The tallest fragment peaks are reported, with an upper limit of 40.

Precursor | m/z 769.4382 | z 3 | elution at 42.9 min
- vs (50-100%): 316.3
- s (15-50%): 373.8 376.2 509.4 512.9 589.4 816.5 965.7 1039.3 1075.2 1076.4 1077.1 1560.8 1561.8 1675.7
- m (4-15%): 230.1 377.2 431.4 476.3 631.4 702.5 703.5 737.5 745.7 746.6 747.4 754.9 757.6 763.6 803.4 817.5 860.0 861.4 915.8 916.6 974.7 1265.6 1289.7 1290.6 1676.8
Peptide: [TMT6plex]-FVLINWTGEGVN[Deamidated]DVRK[TMT6plex] [0.99]
Calculated mass: 2305.2836 Da | Explained intensity: 66% | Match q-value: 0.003 | Observed mass: 2305.293 Da
Fragment matches: y(3)++ 316.3; y(4)++ 373.8; y(1) 376.2; y(5)++ 431.4; b(2) 476.3; y(7)++ 509.4; b(3) 589.4; y(3) 631.4; b(4) 702.5; y(11)++ 745.7; parent-H2O+++ 763.6; b(5) 816.5; b(5) 13C 817.5; y(5) 861.4; y(14)++ 915.8; y(15)++ 965.7; a(6) 974.7; b(9) 1289.7; b(9) 13C 1290.6; b(12) 1560.8; b(12) 13C 1561.8; b(13) 1675.7; b(13) 13C 1676.8

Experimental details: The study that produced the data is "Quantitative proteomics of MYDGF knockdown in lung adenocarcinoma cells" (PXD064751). Derived from Homo sapiens. The protease used was trypsin. Instrument: Orbitrap Fusion Lumos; fragmentation: CID. Fragments were measured at unit resolution, so match them within 0.5 m/z.